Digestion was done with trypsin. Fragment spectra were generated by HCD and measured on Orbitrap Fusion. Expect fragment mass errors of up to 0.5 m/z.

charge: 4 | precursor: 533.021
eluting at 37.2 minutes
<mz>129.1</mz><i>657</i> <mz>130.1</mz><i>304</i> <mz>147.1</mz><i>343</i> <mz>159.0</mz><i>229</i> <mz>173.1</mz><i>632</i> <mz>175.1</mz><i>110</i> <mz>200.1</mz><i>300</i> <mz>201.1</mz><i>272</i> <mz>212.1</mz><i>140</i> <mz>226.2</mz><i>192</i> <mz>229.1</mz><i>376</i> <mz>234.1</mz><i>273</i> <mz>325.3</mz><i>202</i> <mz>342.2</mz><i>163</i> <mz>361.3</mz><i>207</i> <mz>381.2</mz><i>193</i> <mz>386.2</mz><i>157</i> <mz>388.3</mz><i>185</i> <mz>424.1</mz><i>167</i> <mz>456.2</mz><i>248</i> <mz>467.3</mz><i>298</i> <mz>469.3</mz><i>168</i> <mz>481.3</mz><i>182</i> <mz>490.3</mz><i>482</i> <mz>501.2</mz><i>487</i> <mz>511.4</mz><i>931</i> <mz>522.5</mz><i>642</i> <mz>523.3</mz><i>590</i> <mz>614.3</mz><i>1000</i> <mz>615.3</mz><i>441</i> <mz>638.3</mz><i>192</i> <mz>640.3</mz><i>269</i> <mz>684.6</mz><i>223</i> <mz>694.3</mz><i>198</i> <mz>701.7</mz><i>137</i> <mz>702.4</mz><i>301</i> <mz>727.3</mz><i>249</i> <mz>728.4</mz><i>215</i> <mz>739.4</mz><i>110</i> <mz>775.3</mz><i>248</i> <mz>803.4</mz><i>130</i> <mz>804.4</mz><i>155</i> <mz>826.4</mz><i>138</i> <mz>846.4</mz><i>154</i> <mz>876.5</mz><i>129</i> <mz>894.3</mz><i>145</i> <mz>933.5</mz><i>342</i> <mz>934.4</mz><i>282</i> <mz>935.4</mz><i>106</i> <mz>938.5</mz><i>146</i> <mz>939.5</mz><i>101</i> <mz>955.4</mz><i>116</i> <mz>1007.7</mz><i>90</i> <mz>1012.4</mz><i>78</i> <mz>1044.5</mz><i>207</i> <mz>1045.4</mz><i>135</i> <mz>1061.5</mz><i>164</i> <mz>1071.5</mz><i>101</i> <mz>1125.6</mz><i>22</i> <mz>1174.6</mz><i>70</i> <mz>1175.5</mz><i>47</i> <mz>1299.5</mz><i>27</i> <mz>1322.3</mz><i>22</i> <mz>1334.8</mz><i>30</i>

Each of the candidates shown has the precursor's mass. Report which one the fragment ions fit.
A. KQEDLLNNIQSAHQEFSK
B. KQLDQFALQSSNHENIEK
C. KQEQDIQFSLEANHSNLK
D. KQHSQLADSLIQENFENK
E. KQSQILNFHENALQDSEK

Chosen: A (KQEDLLNNIQSAHQEFSK).

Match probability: 99%
What each peak is:
129.1,y1-H2O or b2++
147.1,y1
229.1,a2
234.1,y2
381.2,y3
386.2,b3
388.3,y6++
467.3,y8++
501.2,b4
614.3,b5
615.3,b5 M+1
638.3,y5
701.7,y12++
727.3,b6
775.3,y6
846.4,y7
933.5,y8
938.5,b8-NH3
939.5,b8-NH3 M+1
955.4,b8
1044.5,y9-NH3
1045.4,y9-NH3 M+1
1061.5,y9
1174.6,y10
1175.5,y10 M+1